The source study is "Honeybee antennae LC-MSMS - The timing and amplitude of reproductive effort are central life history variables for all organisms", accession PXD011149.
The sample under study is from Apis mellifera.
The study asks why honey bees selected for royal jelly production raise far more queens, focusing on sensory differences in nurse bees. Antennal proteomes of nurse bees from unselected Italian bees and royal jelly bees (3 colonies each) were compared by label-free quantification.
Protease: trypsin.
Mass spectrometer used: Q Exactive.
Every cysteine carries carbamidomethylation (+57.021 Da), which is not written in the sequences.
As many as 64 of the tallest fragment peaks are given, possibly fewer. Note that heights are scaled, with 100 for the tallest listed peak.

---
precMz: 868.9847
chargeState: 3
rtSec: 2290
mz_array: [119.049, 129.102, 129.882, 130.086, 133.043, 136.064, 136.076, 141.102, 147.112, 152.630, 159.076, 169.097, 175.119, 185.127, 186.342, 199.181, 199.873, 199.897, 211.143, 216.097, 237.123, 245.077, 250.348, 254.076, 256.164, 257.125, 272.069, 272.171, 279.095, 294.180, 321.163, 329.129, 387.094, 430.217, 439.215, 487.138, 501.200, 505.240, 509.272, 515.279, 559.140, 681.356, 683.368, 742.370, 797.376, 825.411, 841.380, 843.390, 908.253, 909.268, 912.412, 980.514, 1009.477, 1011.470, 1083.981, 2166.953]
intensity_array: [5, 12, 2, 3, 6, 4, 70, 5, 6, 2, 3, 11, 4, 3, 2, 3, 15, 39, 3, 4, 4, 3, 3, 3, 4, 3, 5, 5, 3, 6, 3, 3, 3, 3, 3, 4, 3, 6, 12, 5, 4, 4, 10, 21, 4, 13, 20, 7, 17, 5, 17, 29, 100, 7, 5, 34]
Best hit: ECDDGSDEYDCSYPACTASQFK
Certainty: fairly confident, 90%
Theoretical neutral mass: 2603.9363 Da; Error: -1.5 ppm; Matched intensity: 55%; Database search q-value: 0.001; Organism: Apis mellifera; Measured neutral mass: 2603.932 Da; Residues the ladder does not order: E1-E8, Y9-Y13, T17-A18, S19-Q20
Peaks accounted for: 129.102 -> y1-H2O; 130.086 -> y1-NH3; 133.043 -> immonium C(cam); 136.076 -> immonium Y; 141.102 -> int PA-CO; 147.112 -> y1; 159.076 -> int AS; 169.097 -> int PA; 216.097 -> int SQ; 245.077 -> int DE; 272.069 -> b2-H2O; 279.095 -> int YD; 294.180 -> y2; 329.129 -> int PAC; 387.094 -> b3-H2O; 505.240 -> y9(2+); 509.272 -> y4; 559.140 -> b5-H2O; 681.356 -> y6; 841.380 -> y7; 908.253 -> b8; 912.412 -> y8; 1009.477 -> y9